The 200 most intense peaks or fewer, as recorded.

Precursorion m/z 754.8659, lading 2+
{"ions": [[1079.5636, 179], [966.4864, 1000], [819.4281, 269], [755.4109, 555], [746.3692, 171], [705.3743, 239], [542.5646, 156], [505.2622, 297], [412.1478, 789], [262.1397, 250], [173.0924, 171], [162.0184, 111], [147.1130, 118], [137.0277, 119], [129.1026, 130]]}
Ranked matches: {"EANDLFNTVKDDK": "99%"}
Mods: none; Molecular formula: C64H101N17O25; Precursor error: +1.2 ppm; Intensity explained: 76%; Bonds covered: 7 of 12; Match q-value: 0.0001; Protein: Uncharacterized protein LOC113496684 (LOC113496684, A0A7E5VTX1); Location: 98-110; Organism: Trichoplusia ni; Precursor neutral mass: 1507.717 Da
Annotated peaks:
129.1026	y1-H2O+
147.1130	y1+
173.0924	a2+
262.1397	y2+
412.1478	b4-H2O+
505.2622	y4+
705.3743	y6+
819.4281	y7+
966.4864	y8+
1079.5636	y9+

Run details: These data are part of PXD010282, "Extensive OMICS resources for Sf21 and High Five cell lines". The study covers Spodoptera frugiperda and Trichoplusia ni. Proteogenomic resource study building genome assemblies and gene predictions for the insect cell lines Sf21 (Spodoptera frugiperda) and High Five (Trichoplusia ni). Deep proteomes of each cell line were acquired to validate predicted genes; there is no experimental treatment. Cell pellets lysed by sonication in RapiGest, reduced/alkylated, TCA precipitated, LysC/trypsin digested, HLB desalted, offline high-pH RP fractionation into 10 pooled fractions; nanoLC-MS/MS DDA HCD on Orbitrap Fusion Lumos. Conditions of this sample: strain: High Five; material: cells; extract: tryptic peptides, high pH reversed-phase prefractionated; method: MaxQuant Andromeda peak list, HCD FTMS. Digestion of the proteins employed trypsin. The peak lists were processed by MaxQuant, which moves fragments of known charge to their 1+ m/z.